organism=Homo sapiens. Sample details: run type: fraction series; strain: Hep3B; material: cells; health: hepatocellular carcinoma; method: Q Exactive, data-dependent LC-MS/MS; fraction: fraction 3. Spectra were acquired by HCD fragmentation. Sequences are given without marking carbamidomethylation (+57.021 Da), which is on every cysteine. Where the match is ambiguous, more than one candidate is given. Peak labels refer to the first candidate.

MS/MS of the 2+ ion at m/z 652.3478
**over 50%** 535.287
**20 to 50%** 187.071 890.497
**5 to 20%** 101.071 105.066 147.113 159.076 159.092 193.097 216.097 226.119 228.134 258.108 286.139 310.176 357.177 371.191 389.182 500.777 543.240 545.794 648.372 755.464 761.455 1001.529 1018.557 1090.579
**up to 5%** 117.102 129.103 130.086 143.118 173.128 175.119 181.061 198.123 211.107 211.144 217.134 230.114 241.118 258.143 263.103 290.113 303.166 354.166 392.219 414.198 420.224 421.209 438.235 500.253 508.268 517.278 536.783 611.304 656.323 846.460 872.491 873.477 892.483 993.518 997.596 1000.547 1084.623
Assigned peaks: 101.07 Imm-Q; 129.10 y1-H2O; 130.09 y1-NH3; 147.11 y1; 159.08 a2; 187.07 b2; 198.12 int(PQ-CO); 211.14 int(LP); 226.12 int(PQ); 228.13 int(VQ); 230.11 int(QE-CO); 258.11 int(QE); 258.14 a3; 286.14 b3; 310.18 y2; 357.18 int(VQE); 371.19 int(QEL); 389.18 int(PQY); 414.20 b4; 420.22 y3-H2O; 421.21 y3-NH3; 438.24 y3; 500.78 y8-H2O^2+; 517.28 y4-H2O; 535.29 y4; 543.24 b5; 648.37 y5; 656.32 b6; 761.46 y6; 872.49 y7-H2O; 873.48 y7-NH3; 890.50 y7; 1000.55 y8-H2O; 1001.53 y8-NH3; 1018.56 y8
Proposed peptide: DAVQELLPQYK
Reliability: 99%
Close rivals: none
PTMs: none | Calculated mass: 1302.6820 Da | Precursor mass error: -0.7 ppm | Cleavages seen: 9 of 10 | Protein: DNA replication licensing factor MCM7 (MCM7, P33993) | Species: Homo sapiens